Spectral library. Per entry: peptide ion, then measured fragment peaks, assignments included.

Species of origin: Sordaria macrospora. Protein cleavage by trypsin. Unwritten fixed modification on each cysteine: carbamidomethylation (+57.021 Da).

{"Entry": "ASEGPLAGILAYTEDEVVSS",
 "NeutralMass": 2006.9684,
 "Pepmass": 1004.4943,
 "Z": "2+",
 "data": [[157.061, 8], [159.113, 12, "internal VS-CO"], [171.149, 10, "internal VV-CO"], [175.072, 11, "y2-H2O"], [183.149, 8], [187.108, 61, "internal VS"], [193.082, 47, "y2"], [199.144, 15, "internal VV"], [226.119, 8], [229.120, 9, "internal EV"], [231.097, 9, "internal TE"], [245.077, 65, "internal ED"], [256.129, 21], [274.140, 8, "y3-H2O"], [292.151, 29, "y3"], [339.203, 10, "internal GPLA"], [344.146, 31, "internal DEV"], [346.124, 41, "internal TED"], [356.110, 12, "internal EDE-H2O"], [374.120, 20, "internal EDE"], [466.230, 9], [475.168, 51, "internal TEDE"], [509.189, 33, "internal YTED"], [520.246, 23], [537.264, 46, "b6-H2O"], [555.275, 27, "b6"], [556.216, 9], [574.236, 22], [580.217, 10], [598.315, 10, "a7"], [608.302, 42, "b7-H2O"], [620.217, 8], [626.312, 73, "b7"], [638.229, 18], [665.326, 12, "b8-H2O"], [683.334, 15, "b8"], [693.305, 18], [693.431, 9], [709.271, 20], [710.260, 9], [737.294, 22], [778.414, 50, "b9-H2O"], [790.328, 11], [796.415, 88, "b9"], [808.340, 11], [822.349, 28], [863.411, 18], [891.486, 40, "b10-H2O"], [909.500, 79, "b10"], [962.521, 20, "b11-H2O"], [980.539, 100, "b11"], [992.450, 20], [1064.510, 10], [1126.581, 13], [1143.592, 34, "b12"], [1144.607, 61], [1227.637, 8], [1245.647, 12], [1331.662, 11], [1356.677, 11], [1489.706, 24], [1600.731, 20], [1617.750, 16, "b16"], [1618.754, 53]]}
ID confidence: 99%

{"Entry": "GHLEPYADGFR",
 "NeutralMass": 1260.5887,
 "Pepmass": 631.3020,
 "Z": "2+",
 "data": [[110.071, 7, "immonium H"], [120.081, 2, "immonium F"], [122.071, 3], [129.102, 7], [136.075, 4, "immonium Y"], [143.117, 2], [147.112, 3], [150.066, 3], [155.082, 2], [158.094, 2, "y1-NH3"], [167.093, 16, "a2"], [173.129, 2], [175.119, 7, "y1"], [178.061, 16], [185.128, 2], [195.087, 85, "b2"], [200.103, 7], [201.123, 2], [226.118, 2], [226.155, 2], [230.129, 2], [243.138, 2], [244.165, 9], [251.151, 2, "internal HL"], [257.125, 4], [290.161, 6, "b3-H2O"], [308.171, 42, "b3"], [317.176, 3], [325.187, 2], [362.182, 2, "y3-NH3"], [379.208, 35, "y3"], [380.193, 2, "internal HLE"], [402.177, 5], [408.186, 5], [409.217, 5, "a4"], [416.214, 4], [427.227, 2], [437.214, 18, "b4"], [503.246, 1, "internal LEPY"], [515.241, 5], [565.277, 1, "y5"], [613.783, 13], [614.364, 1], [678.304, 2], [728.332, 4, "y6"], [764.400, 9], [791.393, 2], [807.391, 1], [808.354, 4, "y7-NH3"], [825.386, 100, "y7"], [835.433, 8], [848.344, 3], [890.447, 3], [905.438, 5], [919.375, 3], [936.424, 9, "y8-H2O"], [940.443, 1], [954.430, 34, "y8"], [991.526, 5], [1004.495, 4], [1018.447, 2], [1019.521, 2], [1067.516, 46, "y9"], [1153.543, 2]]}
ID confidence: 99%

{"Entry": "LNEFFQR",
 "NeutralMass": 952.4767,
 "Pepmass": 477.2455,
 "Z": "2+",
 "data": [[70.065, 7], [72.081, 14], [86.097, 100, "immonium L/I"], [87.056, 2, "immonium N"], [88.040, 2], [102.056, 1, "immonium E"], [120.081, 16, "immonium F"], [126.454, 1], [129.102, 1], [131.118, 1], [136.076, 8], [141.102, 2], [147.113, 3], [158.092, 2, "y1-NH3"], [171.149, 10], [175.119, 18, "y1"], [183.113, 18], [199.072, 1], [199.144, 2], [211.108, 15, "b2-NH3"], [216.098, 3, "internal NE-CO"], [226.082, 3, "internal NE-H2O"], [228.134, 25, "b2"], [231.114, 1], [244.092, 6, "internal NE"], [249.122, 1, "internal EF-CO"], [276.135, 2, "internal FQ"], [277.120, 1, "internal EF"], [284.146, 3], [286.149, 5, "y2-NH3"], [295.141, 1], [301.838, 1], [303.178, 13, "y2"], [312.155, 3], [340.149, 6, "b3-NH3"], [357.178, 5, "b3"], [391.163, 1, "internal NEF"], [395.340, 1], [399.270, 7], [402.692, 1], [403.672, 1], [407.229, 3], [416.194, 1], [433.219, 5, "y3-NH3"], [441.212, 8], [450.246, 45, "y3"], [459.222, 11], [494.261, 1], [565.282, 4], [571.336, 1], [590.316, 1], [597.315, 39, "y4"], [643.379, 3], [708.344, 4, "y5-H2O"], [726.356, 46, "y5"], [736.331, 2], [755.368, 8], [805.346, 2], [823.371, 10, "y6-NH3"], [840.399, 23, "y6"], [1143.666, 3]]}
ID confidence: 99%